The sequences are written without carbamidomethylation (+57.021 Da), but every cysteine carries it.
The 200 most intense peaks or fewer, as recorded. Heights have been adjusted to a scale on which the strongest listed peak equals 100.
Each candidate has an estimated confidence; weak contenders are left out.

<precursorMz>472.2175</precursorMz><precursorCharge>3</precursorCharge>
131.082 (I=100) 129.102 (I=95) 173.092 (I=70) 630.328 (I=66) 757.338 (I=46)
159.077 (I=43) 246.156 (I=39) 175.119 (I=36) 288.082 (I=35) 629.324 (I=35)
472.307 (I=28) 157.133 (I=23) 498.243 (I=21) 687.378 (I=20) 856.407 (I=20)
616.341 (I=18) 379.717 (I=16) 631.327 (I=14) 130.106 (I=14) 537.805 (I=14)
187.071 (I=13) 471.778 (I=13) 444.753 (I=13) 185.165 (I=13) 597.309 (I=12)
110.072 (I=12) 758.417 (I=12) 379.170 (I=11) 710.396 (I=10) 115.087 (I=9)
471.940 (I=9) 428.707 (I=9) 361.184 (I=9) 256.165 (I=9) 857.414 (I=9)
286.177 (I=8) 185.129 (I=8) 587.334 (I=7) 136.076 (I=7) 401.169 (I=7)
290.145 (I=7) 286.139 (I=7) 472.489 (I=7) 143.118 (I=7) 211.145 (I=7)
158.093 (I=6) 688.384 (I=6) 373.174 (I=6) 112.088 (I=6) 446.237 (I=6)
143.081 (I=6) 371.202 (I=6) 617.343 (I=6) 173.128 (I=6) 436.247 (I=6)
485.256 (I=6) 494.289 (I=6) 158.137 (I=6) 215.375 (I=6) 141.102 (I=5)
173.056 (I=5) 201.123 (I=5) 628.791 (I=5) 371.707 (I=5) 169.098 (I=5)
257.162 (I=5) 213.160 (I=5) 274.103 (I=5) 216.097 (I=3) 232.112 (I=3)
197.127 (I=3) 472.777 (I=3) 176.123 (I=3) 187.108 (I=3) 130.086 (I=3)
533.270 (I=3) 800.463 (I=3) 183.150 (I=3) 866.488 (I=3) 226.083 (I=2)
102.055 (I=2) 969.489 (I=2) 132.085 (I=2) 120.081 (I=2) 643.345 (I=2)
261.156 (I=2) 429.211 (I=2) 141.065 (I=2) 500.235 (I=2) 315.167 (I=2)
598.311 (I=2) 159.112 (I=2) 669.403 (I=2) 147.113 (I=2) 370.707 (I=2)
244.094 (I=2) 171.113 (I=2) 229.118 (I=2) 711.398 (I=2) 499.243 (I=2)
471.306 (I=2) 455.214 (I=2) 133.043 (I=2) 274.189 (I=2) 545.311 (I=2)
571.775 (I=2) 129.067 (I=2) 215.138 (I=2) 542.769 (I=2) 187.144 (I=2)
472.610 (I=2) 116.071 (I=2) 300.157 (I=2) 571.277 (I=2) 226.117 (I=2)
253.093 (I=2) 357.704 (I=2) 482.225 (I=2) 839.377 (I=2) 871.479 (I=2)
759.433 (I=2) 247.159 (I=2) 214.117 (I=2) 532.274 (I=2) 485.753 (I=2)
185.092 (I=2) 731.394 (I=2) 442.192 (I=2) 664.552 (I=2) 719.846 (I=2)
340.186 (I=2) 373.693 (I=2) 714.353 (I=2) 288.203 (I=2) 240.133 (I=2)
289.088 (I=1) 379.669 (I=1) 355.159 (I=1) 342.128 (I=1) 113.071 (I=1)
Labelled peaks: 175.119 y1 +R | 246.156 y2 +A | 361.184 y3 +D | 498.243 y4 +H | 597.309 y5 +V | 757.338 y6 +C | 379.170 y6++ | 856.407 y7 +V | 428.707 y7++ | 969.489 y8 +L | 485.256 y8++ | 542.769 y9++ +D | 571.277 y10++ +G | 628.791 y11++ +D | 159.077 b2 +SA | 274.103 b3 +D | 158.093 y1-NH3 | 839.377 y7-NH3 | 141.065 b2-H2O | 131.082 a2 | 244.094 int. ADG | 286.139 int. GDL | 288.082 int. DGD | 401.169 int. DGDL | 110.072 immonium H | 112.088 immonium R-NH3 | 133.043 immonium C(cam) | 132.085 a2 iso1 | 176.123 y1 iso1 | 247.159 y2 iso1 | 289.088 int. DGD iso1 | 379.669 y6++ iso1 | 429.211 y7++ iso1 | 485.753 y8++ iso1 | 499.243 y4 iso1 | 571.775 y10++ iso1 | 598.311 y5 iso1 | 857.414 y7 iso1
Match: SADGDLVCVHDAR - firm
Calculated mass: 1413.6307 Da
Precursor error: -0.0 ppm
Backbone bonds with an ion: 11 of 12
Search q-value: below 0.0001

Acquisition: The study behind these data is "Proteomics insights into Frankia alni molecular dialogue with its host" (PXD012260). The sample was obtained from Frankia alni ACN14a. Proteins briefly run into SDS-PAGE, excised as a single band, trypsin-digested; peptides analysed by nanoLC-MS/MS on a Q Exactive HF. Sample details: strain: ACN14a. The digesting enzyme was trypsin.